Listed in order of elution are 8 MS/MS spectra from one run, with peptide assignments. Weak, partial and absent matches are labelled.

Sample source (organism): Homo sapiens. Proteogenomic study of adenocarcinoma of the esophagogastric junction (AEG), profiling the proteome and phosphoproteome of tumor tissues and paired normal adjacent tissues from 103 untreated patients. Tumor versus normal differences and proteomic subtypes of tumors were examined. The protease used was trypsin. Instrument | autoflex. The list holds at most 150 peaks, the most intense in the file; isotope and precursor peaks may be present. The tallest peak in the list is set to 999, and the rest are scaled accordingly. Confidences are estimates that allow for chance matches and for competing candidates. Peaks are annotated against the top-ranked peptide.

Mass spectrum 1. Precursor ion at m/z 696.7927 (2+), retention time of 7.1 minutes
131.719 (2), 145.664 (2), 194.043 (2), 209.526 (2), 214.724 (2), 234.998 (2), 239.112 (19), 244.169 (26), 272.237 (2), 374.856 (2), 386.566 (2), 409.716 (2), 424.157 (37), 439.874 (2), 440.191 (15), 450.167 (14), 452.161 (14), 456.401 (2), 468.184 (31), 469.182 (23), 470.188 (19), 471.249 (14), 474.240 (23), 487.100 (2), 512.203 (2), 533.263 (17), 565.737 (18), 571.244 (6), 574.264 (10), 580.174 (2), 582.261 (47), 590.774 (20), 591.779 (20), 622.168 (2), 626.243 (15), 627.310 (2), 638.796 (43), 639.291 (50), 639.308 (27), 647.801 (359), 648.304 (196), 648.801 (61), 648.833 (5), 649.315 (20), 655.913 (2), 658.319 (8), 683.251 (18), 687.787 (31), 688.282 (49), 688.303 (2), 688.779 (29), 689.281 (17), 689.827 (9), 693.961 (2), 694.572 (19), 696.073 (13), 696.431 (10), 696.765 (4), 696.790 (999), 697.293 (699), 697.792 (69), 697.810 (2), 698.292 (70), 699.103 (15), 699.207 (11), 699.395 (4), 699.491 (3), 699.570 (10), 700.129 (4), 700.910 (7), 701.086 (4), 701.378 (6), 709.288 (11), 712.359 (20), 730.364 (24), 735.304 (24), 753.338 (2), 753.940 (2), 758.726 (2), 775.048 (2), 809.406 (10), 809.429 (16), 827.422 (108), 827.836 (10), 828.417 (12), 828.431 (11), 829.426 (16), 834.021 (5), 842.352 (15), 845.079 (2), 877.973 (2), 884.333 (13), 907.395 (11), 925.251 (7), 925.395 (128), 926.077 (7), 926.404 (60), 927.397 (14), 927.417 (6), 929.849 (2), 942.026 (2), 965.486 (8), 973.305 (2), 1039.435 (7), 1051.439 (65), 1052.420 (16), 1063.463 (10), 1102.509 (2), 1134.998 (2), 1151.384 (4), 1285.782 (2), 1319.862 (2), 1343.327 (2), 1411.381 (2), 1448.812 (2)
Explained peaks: 244.169 (y2 +PK), 626.243 (y6), 925.395 (y9 +PTT), 582.261 (y11^2 +TH), 468.184 (b4), 471.249 (y5-98), 709.288 (y7-18), 730.364 (y8-98), 827.422 (y9-98), 907.395 (y9-18), 533.263 (y11-98^2), 590.774 (y12-98^2), 450.167 (b4-18), 1051.439 (b11-98), 440.191 (a4), 647.801 (parent-98^2), 687.787 (parent-18^2), 688.282 (parent-17^2), 696.790 (parent^2), 239.112 (int TH), 648.304 (parent-98^2 iso1), 648.801 (parent-98^2 iso2), 688.779 (parent-17^2 iso1), 689.281 (parent-17^2 iso2), 697.293 (parent^2 iso1), 697.792 (parent^2 iso2), 698.292 (parent^2 iso3), 828.431 (y9-98 iso1), 926.404 (y9 iso1)
ID: NDTHPTTGSAS[Phospho]PK (likely, 80%) / NDTHPTTGS[Phospho]ASPK (long shot, 15%)
The fragments leave the site open.
Protein's organism: Homo sapiens

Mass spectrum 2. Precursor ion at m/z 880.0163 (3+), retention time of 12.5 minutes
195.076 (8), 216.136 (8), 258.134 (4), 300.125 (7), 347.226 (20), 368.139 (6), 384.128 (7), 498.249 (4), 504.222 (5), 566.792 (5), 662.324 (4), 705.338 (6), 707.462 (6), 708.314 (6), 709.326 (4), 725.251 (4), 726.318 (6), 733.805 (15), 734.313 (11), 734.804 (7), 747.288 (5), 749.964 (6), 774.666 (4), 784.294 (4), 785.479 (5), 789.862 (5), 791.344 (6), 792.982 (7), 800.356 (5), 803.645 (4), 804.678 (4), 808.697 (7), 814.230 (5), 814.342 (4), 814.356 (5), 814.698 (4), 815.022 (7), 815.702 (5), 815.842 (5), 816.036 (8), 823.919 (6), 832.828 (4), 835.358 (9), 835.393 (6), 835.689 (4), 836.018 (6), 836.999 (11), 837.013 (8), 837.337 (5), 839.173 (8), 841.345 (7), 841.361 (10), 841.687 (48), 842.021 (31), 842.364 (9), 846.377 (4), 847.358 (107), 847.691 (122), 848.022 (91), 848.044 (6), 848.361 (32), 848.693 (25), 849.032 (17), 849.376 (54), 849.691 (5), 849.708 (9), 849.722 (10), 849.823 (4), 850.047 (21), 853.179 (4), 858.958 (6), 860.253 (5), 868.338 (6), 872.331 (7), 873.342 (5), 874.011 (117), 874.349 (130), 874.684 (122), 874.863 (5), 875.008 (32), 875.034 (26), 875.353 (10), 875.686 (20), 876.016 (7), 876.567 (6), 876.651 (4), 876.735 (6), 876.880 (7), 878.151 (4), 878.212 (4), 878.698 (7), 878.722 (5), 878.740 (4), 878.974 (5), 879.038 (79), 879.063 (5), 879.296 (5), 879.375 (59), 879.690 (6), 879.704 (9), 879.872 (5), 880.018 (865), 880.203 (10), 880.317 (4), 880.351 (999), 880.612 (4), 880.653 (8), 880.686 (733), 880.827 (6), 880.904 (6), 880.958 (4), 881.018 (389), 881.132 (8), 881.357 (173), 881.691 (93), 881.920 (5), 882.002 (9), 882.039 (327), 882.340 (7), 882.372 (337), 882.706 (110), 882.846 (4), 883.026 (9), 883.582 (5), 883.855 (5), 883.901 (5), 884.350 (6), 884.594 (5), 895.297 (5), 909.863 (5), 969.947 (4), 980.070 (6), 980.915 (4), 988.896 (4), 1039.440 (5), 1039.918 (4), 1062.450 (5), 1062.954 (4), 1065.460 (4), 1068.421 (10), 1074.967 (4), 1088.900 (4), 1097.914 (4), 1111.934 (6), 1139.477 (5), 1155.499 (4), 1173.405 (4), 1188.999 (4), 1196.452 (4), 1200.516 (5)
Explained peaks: 347.226 (y3 +VTK), 705.338 (y6 +NED), 872.331 (y7 +S[Phospho]), 1200.516 (y10 +EKA), 733.805 (y12^2 +HE), 836.999 (y21^3), 841.345 (b7), 784.294 (b13^2), 883.855 (b15^2 +KA), 1088.900 (b18^2 +S[Phospho]NE), 832.828 (y14-18^2), 1062.450 (y18-98^2), 1155.499 (y20-98^2), 300.125 (b3-18), 874.863 (b15-18^2), 1039.918 (b18-98^2), 847.358 (parent-98^3), 874.011 (parent-18^3), 880.018 (parent^3), 734.313 (y12^2 iso1), 837.337 (y21^3 iso1), 847.691 (parent-98^3 iso1), 848.022 (parent-98^3 iso2), 848.361 (parent-98^3 iso3), 874.349 (parent-18^3 iso1), 874.684 (parent-18^3 iso2), 880.351 (parent^3 iso1), 880.686 (parent^3 iso2), 884.350 (b15^2 iso1), 1062.954 (y18-98^2 iso1)
ID: ETSVS[Phospho]KEDTDHEEKAS[Phospho]NEDVTK (toss-up, 40%) / ETSVSKEDT[Phospho]DHEEKAS[Phospho]NEDVTK (long shot, 20%) / ETS[Phospho]VSKEDTDHEEKAS[Phospho]NEDVTK (long shot, 15%) / ET[Phospho]SVSKEDTDHEEKAS[Phospho]NEDVTK (long shot, 5%)
The fragments leave the site open.
Protein's organism: Homo sapiens

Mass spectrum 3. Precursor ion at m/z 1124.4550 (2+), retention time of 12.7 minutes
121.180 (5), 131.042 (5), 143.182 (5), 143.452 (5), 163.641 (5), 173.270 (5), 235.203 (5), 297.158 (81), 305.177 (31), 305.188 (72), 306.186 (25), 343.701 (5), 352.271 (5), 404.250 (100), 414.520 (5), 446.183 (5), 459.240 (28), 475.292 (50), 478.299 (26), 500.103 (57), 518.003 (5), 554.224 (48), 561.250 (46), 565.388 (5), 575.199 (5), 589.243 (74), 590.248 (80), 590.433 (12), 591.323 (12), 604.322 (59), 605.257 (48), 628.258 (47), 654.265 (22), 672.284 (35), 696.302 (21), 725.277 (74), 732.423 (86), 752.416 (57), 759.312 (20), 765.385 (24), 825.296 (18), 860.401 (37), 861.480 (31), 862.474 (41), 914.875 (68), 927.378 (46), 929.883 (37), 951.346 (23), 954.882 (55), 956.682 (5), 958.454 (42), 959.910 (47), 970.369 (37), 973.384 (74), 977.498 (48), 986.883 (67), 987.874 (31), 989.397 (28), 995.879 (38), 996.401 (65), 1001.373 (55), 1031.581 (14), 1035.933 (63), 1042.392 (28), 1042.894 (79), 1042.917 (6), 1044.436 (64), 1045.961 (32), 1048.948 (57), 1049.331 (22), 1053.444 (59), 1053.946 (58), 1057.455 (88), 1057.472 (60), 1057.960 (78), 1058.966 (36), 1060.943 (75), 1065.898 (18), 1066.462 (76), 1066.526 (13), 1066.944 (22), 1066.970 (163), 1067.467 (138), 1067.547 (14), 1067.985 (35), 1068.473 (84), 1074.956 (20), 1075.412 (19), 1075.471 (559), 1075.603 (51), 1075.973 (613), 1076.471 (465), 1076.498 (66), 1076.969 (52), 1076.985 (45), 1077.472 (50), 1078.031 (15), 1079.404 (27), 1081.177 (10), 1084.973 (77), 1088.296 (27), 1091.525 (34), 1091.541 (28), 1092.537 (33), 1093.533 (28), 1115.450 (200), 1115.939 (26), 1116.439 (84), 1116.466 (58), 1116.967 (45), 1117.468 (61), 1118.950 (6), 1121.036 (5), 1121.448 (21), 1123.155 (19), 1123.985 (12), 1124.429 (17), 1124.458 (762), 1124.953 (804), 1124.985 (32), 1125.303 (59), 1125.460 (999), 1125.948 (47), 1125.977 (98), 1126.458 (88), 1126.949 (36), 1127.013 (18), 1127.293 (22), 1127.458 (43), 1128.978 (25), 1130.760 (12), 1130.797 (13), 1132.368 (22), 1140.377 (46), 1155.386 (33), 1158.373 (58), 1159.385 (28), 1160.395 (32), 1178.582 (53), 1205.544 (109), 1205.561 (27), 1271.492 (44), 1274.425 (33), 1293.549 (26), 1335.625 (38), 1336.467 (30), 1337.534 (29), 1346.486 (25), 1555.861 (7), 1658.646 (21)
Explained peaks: 305.177 (y3 +ASK), 404.250 (y4 +V), 475.292 (y5 +A), 604.322 (y6 +E), 732.423 (y7 +K), 861.480 (y8 +E), 1205.561 (y11 +DND), 696.302 (y13^2 +GE), 995.879 (y18^2), 589.243 (b5), 1158.373 (b10), 986.883 (y18-18^2), 672.284 (b6-18), 759.312 (b7-98), 1140.377 (b10-18), 1042.392 (b19-18^2), 1042.894 (b19-17^2), 561.250 (a5), 1075.471 (parent-98^2), 1115.450 (parent-18^2), 1124.458 (parent^2), 1075.973 (parent-98^2 iso1), 1076.471 (parent-98^2 iso2), 1076.969 (parent-98^2 iso3), 1124.953 (parent^2 iso1), 1125.460 (parent^2 iso2), 1159.385 (b10 iso1), 1160.395 (b10 iso2)
ID: EKTDDTS[Phospho]GEDNDEKEAVASK (likely, 65%) / EKTDDT[Phospho]SGEDNDEKEAVASK (long shot, 30%)
The fragments leave the site open.
Protein's organism: Homo sapiens

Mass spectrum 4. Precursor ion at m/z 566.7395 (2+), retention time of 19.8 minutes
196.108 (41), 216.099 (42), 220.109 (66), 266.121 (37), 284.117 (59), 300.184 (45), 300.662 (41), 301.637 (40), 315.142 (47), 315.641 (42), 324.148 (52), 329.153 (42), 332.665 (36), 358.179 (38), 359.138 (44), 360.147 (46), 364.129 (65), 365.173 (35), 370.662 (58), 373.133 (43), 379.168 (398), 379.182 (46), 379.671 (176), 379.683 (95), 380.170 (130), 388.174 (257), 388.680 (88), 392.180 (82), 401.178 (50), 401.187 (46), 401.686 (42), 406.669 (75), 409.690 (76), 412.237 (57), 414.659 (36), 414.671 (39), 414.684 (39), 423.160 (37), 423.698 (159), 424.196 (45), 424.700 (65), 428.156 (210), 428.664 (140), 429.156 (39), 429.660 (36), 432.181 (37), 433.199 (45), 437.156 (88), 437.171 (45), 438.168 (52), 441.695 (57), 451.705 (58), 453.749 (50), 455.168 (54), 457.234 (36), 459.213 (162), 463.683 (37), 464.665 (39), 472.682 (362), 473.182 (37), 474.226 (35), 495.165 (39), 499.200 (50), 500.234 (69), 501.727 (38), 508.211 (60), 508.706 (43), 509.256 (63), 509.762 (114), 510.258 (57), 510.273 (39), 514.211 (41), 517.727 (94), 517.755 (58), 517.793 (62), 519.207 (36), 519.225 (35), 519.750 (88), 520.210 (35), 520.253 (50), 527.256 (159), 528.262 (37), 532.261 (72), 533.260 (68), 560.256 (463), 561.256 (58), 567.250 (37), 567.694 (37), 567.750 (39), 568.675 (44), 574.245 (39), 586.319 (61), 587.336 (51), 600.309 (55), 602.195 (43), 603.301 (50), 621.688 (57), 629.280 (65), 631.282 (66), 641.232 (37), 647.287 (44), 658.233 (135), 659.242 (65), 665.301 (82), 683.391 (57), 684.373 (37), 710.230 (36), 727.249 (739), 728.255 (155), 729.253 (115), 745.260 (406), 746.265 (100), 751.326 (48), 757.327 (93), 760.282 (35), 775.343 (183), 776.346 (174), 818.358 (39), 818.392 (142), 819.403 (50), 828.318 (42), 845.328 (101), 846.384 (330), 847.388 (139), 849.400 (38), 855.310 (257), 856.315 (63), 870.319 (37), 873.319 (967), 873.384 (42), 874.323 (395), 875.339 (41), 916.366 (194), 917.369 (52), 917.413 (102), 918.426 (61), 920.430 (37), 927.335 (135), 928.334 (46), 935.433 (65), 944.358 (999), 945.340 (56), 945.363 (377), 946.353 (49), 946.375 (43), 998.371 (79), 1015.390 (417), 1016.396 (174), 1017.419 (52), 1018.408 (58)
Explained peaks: 495.165 (b4), 658.233 (b5 +Y), 745.260 (b6 +S), 373.133 (b6^2), 873.319 (b7 +Q), 437.171 (b7^2), 944.358 (b8 +A), 472.682 (b8^2), 1015.390 (b9 +A), 508.211 (b9^2), 457.234 (y5-18), 560.256 (b5-98), 647.287 (b6-98), 727.249 (b6-18), 324.148 (b6-98^2), 364.129 (b6-18^2), 775.343 (b7-98), 855.310 (b7-18), 388.174 (b7-98^2), 428.156 (b7-18^2), 846.384 (b8-98), 927.335 (b8-17), 423.698 (b8-98^2), 463.683 (b8-18^2), 917.413 (b9-98), 998.371 (b9-17), 459.213 (b9-98^2), 499.200 (b9-18^2), 845.328 (a7), 916.366 (a8), 517.755 (parent-98^2), 388.680 (b7-98^2 iso1), 424.196 (b8-98^2 iso1), 473.182 (b8^2 iso1), 561.256 (b5-98 iso1), 659.242 (b5 iso1), 728.255 (b6-18 iso1), 729.253 (b6-18 iso2), 746.265 (b6 iso1), 776.346 (b7-98 iso1), 847.388 (b8-98 iso1), 856.315 (b7-18 iso1), 874.323 (b7 iso1), 917.369 (a8 iso1), 928.334 (b8-17 iso1), 945.363 (b8 iso1), 1016.396 (b9 iso1)
ID: NRGS[Phospho]YSQAAV (near certain, 98%)
Bonds covered: 6 of 9
Protein's organism: Homo sapiens

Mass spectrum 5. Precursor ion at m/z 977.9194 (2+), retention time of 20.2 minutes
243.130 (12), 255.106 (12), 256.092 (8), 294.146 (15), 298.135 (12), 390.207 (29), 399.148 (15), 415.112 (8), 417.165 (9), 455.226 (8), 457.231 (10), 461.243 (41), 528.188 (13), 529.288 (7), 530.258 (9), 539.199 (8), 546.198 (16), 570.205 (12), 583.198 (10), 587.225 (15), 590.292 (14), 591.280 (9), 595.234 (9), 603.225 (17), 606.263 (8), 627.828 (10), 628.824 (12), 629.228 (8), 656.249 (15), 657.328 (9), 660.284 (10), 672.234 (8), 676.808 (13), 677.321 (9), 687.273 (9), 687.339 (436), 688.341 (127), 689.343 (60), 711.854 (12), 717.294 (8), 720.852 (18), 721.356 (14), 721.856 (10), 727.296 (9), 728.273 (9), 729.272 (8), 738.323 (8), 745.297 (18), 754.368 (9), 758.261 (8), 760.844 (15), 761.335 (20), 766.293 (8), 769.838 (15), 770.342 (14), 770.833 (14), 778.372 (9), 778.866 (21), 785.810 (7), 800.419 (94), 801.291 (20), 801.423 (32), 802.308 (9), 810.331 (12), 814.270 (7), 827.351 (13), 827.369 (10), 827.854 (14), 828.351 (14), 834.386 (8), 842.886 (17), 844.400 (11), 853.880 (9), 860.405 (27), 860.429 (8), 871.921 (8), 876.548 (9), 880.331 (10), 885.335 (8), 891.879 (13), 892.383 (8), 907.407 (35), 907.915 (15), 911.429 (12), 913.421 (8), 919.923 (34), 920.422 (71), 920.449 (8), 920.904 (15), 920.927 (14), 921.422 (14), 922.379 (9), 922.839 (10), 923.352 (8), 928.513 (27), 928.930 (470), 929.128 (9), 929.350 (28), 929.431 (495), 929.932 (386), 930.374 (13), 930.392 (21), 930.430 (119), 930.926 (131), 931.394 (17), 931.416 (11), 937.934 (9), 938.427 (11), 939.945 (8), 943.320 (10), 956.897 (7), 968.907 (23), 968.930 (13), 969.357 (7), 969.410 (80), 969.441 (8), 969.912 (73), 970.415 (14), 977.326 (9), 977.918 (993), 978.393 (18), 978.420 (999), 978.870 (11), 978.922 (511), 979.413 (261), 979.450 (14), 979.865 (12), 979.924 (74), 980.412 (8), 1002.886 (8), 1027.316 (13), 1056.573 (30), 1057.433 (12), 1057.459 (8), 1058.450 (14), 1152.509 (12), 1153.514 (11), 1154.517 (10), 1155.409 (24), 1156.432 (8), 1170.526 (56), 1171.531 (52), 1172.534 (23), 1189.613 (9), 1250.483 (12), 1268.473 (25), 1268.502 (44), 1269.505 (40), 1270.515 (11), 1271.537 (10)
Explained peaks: 390.207 (y3 +TNR), 461.243 (y4 +A), 590.292 (y5 +E), 687.339 (y6 +P), 800.419 (y7 +I), 928.513 (y8 +K), 1056.573 (y9 +Q), 676.808 (y11^2 +S[Phospho]E), 769.838 (y13^2 +EG), 827.351 (y14^2 +D), 891.879 (y15^2 +E), 417.165 (b4), 546.198 (b5 +E), 603.225 (b6 +G), 1027.316 (b9 +S[Phospho]EQ), 1155.409 (b10 +K), 1268.502 (b11 +I), 627.828 (y11-98^2), 720.852 (y13-98^2), 760.844 (y13-18^2), 761.335 (y13-17^2), 778.372 (y14-98^2), 842.886 (y15-98^2), 399.148 (b4-18), 528.188 (b5-18), 672.234 (b7-98), 801.291 (b8-98), 929.350 (b9-98), 1057.433 (b10-98), 1170.526 (b11-98), 1250.483 (b11-18), 928.930 (parent-98^2), 968.907 (parent-18^2), 969.410 (parent-17^2), 977.918 (parent^2), 298.135 (int PEA), 688.341 (y6 iso1), 689.343 (y6 iso2), 721.356 (y13-98^2 iso1), 721.856 (y13-98^2 iso2), 770.342 (y13^2 iso1), 801.423 (y7 iso1), 827.854 (y14^2 iso1), 828.351 (y14^2 iso2), 892.383 (y15^2 iso1), 929.431 (parent-98^2 iso1), 929.932 (parent-98^2 iso2), 930.430 (parent-98^2 iso3), 969.912 (parent-17^2 iso1), 970.415 (parent-17^2 iso2), 978.420 (parent^2 iso1), 978.922 (parent^2 iso2), 1171.531 (b11-98 iso1), 1172.534 (b11-98 iso2), 1269.505 (b11 iso1), 1270.515 (b11 iso2)
ID: ATEDEGS[Phospho]EQKIPEATNR (near certain, 99%)
Bonds covered: 12 of 16
Protein's organism: Homo sapiens

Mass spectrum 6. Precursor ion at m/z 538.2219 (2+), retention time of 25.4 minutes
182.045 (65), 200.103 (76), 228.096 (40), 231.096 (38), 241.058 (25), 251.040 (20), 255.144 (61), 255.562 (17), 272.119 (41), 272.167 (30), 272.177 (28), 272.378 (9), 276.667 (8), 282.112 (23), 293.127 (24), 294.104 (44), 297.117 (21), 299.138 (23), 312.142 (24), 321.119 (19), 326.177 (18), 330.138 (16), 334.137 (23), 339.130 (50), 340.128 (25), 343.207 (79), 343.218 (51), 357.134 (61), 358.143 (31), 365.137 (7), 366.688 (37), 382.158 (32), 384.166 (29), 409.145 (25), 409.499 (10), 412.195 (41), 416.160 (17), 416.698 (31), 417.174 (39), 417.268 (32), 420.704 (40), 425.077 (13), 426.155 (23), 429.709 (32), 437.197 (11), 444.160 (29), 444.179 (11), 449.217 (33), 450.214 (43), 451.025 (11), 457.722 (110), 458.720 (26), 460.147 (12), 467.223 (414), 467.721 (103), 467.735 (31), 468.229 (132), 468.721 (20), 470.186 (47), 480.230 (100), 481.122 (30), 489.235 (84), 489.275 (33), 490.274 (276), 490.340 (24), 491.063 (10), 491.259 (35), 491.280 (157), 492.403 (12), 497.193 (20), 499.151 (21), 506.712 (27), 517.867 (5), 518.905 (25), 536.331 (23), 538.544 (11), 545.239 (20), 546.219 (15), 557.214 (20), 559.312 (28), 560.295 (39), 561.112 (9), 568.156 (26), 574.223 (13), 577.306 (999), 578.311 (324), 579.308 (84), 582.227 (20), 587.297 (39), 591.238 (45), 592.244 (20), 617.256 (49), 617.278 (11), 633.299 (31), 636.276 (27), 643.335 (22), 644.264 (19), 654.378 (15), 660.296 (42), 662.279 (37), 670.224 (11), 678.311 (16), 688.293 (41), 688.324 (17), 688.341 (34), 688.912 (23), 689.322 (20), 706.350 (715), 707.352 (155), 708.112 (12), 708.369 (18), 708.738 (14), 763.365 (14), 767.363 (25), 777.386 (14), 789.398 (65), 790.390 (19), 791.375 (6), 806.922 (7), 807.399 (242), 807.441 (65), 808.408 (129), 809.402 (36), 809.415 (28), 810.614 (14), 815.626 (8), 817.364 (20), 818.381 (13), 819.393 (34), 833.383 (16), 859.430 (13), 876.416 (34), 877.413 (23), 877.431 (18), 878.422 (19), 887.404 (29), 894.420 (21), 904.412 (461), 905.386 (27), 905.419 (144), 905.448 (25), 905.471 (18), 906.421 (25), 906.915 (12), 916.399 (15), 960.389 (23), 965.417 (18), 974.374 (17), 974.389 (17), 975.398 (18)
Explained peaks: 272.167 (y2 +PR), 343.207 (y3 +A), 490.274 (y4 +F), 577.306 (y5 +S), 706.350 (y6 +E), 807.399 (y7 +T), 974.389 (y8 +S[Phospho]), 499.151 (b4), 255.144 (y2-17), 326.177 (y3-17), 688.341 (y6-18), 689.322 (y6-17), 789.398 (y7-18), 876.416 (y8-98), 251.040 (b2-18), 272.119 (b3-98), 481.122 (b4-18), 568.156 (b5-18), 241.058 (a2), 489.235 (parent-98^2), 231.096 (int TE), 578.311 (y5 iso1), 707.352 (y6 iso1), 808.408 (y7 iso1), 809.415 (y7 iso2), 877.413 (y8-98 iso1), 878.422 (y8-98 iso2), 975.398 (y8 iso1)
ID: TS[Phospho]TESFAPR (toss-up, 55%) / T[Phospho]STESFAPR (toss-up, 40%)
The fragments leave the site open.
Protein's organism: Homo sapiens

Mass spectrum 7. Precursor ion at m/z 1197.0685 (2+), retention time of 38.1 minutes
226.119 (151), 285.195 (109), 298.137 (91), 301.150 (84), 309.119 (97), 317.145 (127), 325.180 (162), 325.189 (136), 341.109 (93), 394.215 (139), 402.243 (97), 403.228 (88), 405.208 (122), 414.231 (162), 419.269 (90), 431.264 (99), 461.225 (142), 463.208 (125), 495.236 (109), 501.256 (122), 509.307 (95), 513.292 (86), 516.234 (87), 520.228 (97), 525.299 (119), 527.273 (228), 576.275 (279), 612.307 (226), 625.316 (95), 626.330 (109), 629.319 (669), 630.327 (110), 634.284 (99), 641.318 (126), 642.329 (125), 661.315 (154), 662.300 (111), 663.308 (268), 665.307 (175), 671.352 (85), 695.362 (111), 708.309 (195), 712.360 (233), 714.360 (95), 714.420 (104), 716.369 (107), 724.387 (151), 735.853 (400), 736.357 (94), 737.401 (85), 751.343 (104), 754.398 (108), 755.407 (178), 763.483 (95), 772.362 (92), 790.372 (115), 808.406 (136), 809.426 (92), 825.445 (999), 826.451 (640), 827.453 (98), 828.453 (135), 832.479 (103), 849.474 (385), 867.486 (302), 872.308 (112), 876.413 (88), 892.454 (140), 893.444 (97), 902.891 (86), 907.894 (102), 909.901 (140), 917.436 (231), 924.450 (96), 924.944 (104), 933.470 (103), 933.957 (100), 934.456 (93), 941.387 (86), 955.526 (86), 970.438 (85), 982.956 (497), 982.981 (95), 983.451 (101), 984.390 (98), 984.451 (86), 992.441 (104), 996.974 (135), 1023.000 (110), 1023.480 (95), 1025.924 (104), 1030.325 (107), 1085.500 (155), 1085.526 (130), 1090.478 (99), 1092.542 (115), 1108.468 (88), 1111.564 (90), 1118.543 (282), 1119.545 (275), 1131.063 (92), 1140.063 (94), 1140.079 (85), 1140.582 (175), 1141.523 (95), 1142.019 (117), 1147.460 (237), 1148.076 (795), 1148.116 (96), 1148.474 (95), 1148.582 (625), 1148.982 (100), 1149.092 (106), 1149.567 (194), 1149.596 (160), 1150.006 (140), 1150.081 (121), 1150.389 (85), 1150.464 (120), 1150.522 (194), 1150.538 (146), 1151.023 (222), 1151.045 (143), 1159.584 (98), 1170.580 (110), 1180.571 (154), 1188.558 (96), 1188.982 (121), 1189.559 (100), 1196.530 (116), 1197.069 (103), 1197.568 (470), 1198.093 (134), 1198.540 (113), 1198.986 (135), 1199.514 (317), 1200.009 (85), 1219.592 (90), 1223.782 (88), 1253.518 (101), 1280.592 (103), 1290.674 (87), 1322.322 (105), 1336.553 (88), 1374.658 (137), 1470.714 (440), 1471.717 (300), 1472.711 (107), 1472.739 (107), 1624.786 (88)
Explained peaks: 576.275 (y5), 663.308 (y6 +S), 1118.543 (y11), 1219.592 (y12 +T), 1470.714 (y15 +PPG), 735.853 (y15^2), 414.231 (b4), 501.256 (b5 +S), 629.319 (b6 +Q), 917.436 (y9-17), 612.307 (b6-17), 724.387 (b7-18), 825.445 (b8-98), 1148.076 (parent-98^2), 1188.558 (parent-17^2), 1197.069 (parent^2), 301.150 (int ATQ), 317.145 (int TQS), 630.327 (b6 iso1), 736.357 (y15^2 iso1), 826.451 (b8-98 iso1), 827.453 (b8-98 iso2), 1119.545 (y11 iso1), 1148.582 (parent-98^2 iso1), 1149.092 (parent-98^2 iso2), 1149.596 (parent-98^2 iso3), 1471.717 (y15 iso1), 1472.711 (y15 iso2)
ID: IATQSQIT[Phospho]PPGTPSSALSSGEQR (very likely, 85%)
Bonds covered: 8 of 22
Protein's organism: Homo sapiens

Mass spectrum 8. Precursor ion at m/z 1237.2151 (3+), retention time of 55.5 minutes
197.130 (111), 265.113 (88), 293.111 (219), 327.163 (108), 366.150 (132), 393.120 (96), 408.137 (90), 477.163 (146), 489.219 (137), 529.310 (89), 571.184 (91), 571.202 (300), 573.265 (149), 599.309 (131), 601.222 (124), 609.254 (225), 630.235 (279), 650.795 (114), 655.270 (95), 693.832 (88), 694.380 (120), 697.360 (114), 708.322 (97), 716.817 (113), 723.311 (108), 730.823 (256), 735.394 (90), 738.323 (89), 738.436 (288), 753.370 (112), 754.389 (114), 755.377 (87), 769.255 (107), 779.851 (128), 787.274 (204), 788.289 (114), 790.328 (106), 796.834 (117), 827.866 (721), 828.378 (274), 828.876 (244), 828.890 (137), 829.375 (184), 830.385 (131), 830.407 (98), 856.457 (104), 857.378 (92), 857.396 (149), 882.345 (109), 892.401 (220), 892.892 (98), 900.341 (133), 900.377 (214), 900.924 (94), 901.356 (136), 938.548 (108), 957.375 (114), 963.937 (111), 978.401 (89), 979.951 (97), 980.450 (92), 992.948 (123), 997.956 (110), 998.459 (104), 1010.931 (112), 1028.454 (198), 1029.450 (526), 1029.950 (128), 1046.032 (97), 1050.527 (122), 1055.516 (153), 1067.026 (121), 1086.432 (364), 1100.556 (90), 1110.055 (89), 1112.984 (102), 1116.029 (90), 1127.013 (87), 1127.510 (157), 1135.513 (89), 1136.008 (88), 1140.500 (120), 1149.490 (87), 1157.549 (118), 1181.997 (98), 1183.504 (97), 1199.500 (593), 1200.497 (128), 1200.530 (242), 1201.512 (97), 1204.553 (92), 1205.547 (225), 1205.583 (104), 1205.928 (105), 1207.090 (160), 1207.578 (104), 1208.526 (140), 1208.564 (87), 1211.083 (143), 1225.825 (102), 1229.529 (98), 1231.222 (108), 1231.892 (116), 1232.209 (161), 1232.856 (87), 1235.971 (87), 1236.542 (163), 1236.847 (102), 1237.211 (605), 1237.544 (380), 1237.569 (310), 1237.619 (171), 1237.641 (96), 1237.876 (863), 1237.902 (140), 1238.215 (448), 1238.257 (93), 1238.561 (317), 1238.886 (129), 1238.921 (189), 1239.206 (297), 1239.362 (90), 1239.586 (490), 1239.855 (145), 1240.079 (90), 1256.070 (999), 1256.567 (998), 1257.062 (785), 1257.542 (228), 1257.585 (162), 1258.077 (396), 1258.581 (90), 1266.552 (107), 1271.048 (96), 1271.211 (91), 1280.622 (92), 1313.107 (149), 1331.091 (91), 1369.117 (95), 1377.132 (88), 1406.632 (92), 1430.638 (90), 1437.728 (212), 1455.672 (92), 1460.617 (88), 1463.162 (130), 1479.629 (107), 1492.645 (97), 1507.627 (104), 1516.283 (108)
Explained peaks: 599.309 (y5), 753.370 (y7 +GP), 827.866 (y15^2), 892.401 (y16^2 +E), 1256.070 (y22^2), 1377.132 (y24^2 +EL), 293.111 (b2 +YE), 408.137 (b3 +D), 571.202 (b4 +Y), 787.274 (b6 +SE), 900.377 (b7 +L), 957.375 (b8 +G), 1086.432 (b9 +E), 1199.500 (b10 +L), 963.937 (b16^2), 1028.454 (b17^2 +E), 1271.048 (b21^2), 1507.627 (b26^2), 1207.090 (y22-98^2), 769.255 (b6-18), 882.345 (b7-18), 1157.549 (b20-98^2), 265.113 (a2), 1204.553 (parent-98^3), 1231.222 (parent-18^3), 1237.211 (parent^3), 1200.497 (b10 iso1), 1237.544 (parent^3 iso1), 1256.567 (y22^2 iso1), 1257.062 (y22^2 iso2)
ID: YEDYSELGELPPRS[Phospho]PLEPVC[Carbamidomethyl]EDGPFGPPPEEK (very likely, 90%)
Bonds covered: 14 of 31
Protein's organism: Homo sapiens